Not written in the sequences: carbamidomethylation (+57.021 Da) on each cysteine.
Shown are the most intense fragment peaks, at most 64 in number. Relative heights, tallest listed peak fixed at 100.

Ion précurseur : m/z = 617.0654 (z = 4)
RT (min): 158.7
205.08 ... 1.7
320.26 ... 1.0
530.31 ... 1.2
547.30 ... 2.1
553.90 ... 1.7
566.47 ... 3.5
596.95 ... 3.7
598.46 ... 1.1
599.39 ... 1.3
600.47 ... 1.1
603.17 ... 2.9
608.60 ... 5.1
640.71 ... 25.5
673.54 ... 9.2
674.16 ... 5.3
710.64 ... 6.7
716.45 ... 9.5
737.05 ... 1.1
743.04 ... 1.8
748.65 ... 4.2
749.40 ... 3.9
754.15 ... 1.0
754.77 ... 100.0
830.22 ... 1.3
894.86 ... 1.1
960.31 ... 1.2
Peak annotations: 596.95 = y16^3+; 640.71 = y17^3+; 673.54 = y18^3+; 716.45 = y19^3+; 754.77 = y20^3+; 547.30 = b5
Match: GFDQVMESVDAIKDHVYALISK
Match probability: 0.90
Formula: C110H173N27O35S
Calculated monoisotopic mass: 2464.2308 Da
Mass error: +0.7 ppm
Intensity explained: 76%
Bond coverage: 5 of 21
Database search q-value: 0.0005

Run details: Organism of origin: Magallana gigas. Conditions of this sample: material: gill mitochondria; extract: phosphoprotein-enriched mitochondrial proteins. Enzyme used for proteolysis: trypsin. Fragmentation was done with CID. Fragments were measured at unit resolution, so match them within 0.5 m/z.